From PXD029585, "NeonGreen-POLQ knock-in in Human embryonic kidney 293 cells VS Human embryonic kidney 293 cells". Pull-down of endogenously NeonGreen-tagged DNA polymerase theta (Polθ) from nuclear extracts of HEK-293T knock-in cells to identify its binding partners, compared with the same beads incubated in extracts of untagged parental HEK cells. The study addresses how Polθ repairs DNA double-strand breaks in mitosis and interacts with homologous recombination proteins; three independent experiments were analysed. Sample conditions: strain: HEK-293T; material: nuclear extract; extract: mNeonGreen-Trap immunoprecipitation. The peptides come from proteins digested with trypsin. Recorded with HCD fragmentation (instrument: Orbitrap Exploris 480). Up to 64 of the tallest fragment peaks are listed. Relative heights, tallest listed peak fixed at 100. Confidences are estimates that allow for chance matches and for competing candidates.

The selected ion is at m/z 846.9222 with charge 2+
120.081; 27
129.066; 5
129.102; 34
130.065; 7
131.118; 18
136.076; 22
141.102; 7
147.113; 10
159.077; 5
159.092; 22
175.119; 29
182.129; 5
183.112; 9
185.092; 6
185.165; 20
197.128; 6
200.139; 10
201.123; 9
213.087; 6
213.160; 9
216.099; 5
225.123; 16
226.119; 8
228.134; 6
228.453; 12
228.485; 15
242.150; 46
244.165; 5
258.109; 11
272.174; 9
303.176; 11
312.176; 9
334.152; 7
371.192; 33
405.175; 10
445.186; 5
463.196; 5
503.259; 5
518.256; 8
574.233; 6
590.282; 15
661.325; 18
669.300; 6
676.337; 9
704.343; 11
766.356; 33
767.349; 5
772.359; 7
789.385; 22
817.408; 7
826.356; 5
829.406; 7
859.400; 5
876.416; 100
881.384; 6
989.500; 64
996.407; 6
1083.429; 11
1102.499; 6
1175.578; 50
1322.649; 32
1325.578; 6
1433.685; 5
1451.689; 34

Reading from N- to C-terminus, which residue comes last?
That is arginine (R).

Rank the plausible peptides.
LQEFWISQASAEQR
Posterior probability: 99%

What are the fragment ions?
120.081 immonium F
159.077 internal-AS
159.092 immonium W
175.119 y1
183.112 internal-IS-H2O
201.123 internal-IS
216.099 internal-SQ
225.123 b2-NH3
242.150 b2
258.109 internal-QE
303.176 y2
334.152 internal-FW
371.192 b3
405.175 internal-QEF
445.186 internal-EFW-H2O
463.196 internal-EFW
503.259 y4
518.256 b4
661.325 y6
704.343 b5
772.359 y7-NH3
789.385 y7
876.416 y8
989.500 y9
1175.578 y10
1322.649 y11
1433.685 y12-H2O
1451.689 y12

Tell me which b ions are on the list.
b2, b3, b4 and b5.

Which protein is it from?
Probable ATP-dependent RNA helicase DHX34 (DHX34, Q14147), residues 475 to 488.